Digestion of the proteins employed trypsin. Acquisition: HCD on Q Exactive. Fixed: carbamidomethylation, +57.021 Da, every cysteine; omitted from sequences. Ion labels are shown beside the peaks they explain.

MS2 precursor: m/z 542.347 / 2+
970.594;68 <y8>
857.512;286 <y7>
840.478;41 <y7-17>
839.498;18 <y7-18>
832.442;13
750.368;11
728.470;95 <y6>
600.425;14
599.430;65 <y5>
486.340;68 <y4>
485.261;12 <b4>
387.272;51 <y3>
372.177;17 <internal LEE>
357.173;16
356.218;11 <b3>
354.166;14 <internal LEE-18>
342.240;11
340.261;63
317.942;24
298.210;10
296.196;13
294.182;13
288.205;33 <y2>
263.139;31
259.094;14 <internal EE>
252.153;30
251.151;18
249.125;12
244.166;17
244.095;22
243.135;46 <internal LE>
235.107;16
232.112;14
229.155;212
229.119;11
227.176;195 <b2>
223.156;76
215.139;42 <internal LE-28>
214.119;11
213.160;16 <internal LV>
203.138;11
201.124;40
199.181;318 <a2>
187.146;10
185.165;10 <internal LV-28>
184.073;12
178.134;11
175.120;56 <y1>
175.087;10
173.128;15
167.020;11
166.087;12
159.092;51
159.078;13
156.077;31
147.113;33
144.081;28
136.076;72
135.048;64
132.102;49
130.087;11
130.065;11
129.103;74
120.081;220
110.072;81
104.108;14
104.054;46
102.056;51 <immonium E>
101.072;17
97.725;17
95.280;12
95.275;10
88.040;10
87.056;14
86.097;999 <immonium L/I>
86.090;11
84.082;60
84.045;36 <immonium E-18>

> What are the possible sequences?
ILEELVVLR
Certainty: 99%

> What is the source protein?
Peptidase M3A/M3B catalytic domain-containing protein (NEMVEDRAFT_v1g178888, A7RJZ8), residues 241 to 249.